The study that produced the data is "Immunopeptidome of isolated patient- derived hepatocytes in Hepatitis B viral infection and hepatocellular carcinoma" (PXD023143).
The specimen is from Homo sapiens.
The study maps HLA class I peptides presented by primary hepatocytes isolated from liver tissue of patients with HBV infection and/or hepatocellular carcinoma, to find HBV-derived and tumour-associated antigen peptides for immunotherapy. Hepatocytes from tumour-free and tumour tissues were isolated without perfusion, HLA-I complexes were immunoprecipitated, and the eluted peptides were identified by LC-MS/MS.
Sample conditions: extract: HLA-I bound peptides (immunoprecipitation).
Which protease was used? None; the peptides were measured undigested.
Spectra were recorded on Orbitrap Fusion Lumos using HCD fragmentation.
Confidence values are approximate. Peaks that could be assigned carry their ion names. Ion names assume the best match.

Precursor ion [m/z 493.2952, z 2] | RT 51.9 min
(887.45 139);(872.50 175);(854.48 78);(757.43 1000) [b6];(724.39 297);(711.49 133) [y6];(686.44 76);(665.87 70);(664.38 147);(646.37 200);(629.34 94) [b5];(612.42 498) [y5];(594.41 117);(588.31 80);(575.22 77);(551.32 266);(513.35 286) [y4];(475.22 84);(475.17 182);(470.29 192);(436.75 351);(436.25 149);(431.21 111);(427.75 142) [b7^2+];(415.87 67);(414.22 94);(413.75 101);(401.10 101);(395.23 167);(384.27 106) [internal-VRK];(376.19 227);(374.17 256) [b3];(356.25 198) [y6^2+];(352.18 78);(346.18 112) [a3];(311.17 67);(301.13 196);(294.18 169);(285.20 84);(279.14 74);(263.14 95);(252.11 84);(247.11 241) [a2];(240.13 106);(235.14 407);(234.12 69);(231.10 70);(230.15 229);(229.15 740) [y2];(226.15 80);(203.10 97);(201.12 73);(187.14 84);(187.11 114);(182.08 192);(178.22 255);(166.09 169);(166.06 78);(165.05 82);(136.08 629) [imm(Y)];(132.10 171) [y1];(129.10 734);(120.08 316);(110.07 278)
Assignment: [-17.0265]-QYVVRKPL
Reliability: secure
PTMs: cyclisation to pyroglutamate on the N-terminus; Formula: C47H76N12O11; Precursor mass error: +0.2 ppm; Intensity explained: 37%; Bonds covered: 6 of 7; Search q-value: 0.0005; From protein: Small ribosomal subunit protein eS6 (RPS6, P62753); Species: Homo sapiens; Neutral mass: 984.576 Da; Residues the ladder does not order: Q1-Y2